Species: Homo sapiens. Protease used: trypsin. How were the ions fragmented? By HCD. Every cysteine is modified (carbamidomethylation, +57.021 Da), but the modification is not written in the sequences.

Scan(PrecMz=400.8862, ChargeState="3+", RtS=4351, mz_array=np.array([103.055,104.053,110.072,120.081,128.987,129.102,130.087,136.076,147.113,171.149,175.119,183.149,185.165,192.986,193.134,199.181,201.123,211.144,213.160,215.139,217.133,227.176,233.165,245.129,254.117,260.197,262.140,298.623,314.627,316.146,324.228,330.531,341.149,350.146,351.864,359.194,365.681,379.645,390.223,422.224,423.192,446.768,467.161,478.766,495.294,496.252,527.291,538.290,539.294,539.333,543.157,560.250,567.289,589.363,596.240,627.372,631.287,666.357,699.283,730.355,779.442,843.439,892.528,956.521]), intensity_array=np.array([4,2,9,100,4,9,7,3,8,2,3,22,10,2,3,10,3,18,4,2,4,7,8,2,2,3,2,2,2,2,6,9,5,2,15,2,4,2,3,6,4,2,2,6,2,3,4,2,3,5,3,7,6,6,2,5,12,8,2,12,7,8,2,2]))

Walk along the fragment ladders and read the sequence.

Precursor neutral mass is 1199.637 Da (m/z 400.8862, charge state 3+).

The y-ion series, read from the C-terminus, with a start of 19.018 (water plus a proton):
y1 147.113: +128.095 = K
y3 423.192: +276.079 = maybe E + M(+15.99); order not shown
y4 560.250: +137.058 = H
y5 631.287: +71.037 = A
y6 730.355: +99.068 = V
y7 843.439: +113.084 = L/I
y8 956.521: +113.082 = L/I
From the end of the y ladder to the whole peptide (MH+): 244.12 = maybe F + P, or L/I + M; order not shown

Sequence with mass gaps: [244.12]LLVAH[276.079]K. Leu and Ile weigh the same, so both are written L.

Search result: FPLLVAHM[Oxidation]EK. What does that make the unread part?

- FP: calculated 244.121, observed 244.12
- M[Oxidation]E: calculated 276.078, observed 276.079
Total: 1199.637 Da calculated, 1199.637 Da from the precursor.

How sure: 0.99
Explained peaks:
ion	m/z
y1	147.113
y3	423.192
y4	560.250
y5	631.287
y5²⁺	316.146
y6	730.355
y6²⁺	365.681
y7	843.439
y7²⁺	422.224
y8	956.521
y8²⁺	478.766
y9²⁺	527.291
y9³⁺	351.864
b2	245.129
y1-H2O	129.102
y1-NH3	130.087
y3-CH4SO	359.194
y4-CH4SO	496.252
y5-CH4SO	567.289
y6-CH4SO	666.357
y7-CH4SO	779.442
y7-CH4SO²⁺	390.223
y8-CH4SO	892.528
y8-CH4SO²⁺	446.768
y9-CH4SO²⁺	495.294
a2	217.133
int(PL-CO)	183.149
int(LV-CO)	185.165
int(LL-CO)	199.181
int(PL)	211.144
int(LV)	213.160
int(LL)	227.176
int(PLL)	324.228
Imm-M	104.053
Imm-H	110.072
Imm-F	120.081